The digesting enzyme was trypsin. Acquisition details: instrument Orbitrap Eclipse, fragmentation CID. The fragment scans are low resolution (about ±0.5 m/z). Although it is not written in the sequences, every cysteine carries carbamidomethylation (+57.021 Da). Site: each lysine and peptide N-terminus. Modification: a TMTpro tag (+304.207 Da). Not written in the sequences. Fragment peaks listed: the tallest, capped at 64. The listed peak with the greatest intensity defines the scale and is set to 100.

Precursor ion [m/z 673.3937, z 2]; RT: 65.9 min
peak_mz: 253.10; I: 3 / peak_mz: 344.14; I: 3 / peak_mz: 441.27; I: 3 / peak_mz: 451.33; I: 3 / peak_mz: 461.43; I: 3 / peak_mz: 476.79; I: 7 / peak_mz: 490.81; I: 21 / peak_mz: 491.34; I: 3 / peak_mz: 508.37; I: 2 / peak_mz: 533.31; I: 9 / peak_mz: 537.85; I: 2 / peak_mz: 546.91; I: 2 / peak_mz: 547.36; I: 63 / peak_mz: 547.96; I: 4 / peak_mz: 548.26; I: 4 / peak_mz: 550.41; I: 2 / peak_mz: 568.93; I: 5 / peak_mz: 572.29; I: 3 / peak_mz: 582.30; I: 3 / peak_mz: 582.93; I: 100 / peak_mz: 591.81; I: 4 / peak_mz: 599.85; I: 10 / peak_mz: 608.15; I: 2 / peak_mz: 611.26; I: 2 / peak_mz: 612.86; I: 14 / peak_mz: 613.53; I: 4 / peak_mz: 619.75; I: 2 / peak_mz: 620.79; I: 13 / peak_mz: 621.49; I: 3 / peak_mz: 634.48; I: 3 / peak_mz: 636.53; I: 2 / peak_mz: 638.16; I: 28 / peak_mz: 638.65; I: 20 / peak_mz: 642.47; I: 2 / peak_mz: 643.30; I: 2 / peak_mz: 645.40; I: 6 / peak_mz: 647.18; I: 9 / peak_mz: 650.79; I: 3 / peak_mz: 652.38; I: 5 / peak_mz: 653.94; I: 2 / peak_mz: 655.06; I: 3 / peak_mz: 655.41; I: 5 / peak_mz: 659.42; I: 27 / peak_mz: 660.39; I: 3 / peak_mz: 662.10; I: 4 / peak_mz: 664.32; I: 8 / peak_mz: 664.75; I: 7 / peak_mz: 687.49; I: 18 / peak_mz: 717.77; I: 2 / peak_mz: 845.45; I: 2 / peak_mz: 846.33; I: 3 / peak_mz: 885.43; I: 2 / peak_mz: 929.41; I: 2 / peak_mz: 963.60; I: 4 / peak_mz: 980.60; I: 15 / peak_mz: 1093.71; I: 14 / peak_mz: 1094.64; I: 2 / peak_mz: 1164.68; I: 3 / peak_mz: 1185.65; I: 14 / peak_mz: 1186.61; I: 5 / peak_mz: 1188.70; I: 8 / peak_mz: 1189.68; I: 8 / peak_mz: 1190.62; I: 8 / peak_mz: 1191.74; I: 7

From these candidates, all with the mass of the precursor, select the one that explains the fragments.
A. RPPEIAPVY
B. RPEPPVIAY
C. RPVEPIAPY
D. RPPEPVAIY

B, peptide RPEPPVIAY.

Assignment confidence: 0.98
What each peak is: 253.10 y2, 885.43 y8, 461.43 b1, 687.49 b3, 980.60 b6, 490.81 b6 2+, 1093.71 b7, 547.36 b7 2+, 1164.68 b8, 582.93 b8 2+, 963.60 b6-NH3, 659.42 y6 or a3, 1094.64 b7 isotope